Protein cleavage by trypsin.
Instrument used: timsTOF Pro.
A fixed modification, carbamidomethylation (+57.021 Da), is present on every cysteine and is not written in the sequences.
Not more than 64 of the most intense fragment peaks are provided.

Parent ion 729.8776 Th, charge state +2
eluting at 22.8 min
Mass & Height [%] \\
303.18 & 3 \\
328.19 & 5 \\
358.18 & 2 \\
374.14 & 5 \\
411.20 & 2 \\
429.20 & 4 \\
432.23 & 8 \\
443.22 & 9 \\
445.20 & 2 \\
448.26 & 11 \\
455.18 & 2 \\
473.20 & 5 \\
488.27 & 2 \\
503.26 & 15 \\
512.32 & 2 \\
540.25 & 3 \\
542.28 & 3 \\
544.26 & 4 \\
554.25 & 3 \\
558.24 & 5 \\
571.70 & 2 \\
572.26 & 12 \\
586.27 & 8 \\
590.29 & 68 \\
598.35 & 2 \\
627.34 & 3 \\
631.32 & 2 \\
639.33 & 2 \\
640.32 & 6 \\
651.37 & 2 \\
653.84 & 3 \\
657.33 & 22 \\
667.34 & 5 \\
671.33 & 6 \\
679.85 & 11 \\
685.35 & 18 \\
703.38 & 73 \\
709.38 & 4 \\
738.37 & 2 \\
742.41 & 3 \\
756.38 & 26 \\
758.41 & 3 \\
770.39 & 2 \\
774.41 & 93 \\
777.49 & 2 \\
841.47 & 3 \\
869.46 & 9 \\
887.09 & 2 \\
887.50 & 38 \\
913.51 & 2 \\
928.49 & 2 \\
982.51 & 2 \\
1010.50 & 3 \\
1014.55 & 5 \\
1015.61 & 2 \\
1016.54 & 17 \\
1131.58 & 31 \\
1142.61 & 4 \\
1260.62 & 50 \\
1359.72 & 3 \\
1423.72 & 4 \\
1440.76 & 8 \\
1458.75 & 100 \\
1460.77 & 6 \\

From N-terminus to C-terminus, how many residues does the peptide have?
The peptide is 13 residues long.

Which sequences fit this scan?
VVEDELALSAEQR
Est. probability: 0.99
Not ruled out: none

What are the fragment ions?
y2 at 303.18; b3 at 328.19; internal DELA at 429.20; y3 at 432.23; b4 at 443.22; y4 at 503.26; b5-H2O at 554.25; b5 at 572.26; y5 at 590.29; b6-H2O at 667.34; y12-H2O++ at 671.33; b6 at 685.35; y6 at 703.38; b7-H2O at 738.37; b7 at 756.38; y7 at 774.41; a8 at 841.47; b8 at 869.46; y8 at 887.50; y9 at 1016.54; y10 at 1131.58; y11 at 1260.62; precursor at 1458.75

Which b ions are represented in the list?
b3, b4, b5, b6, b7 and b8.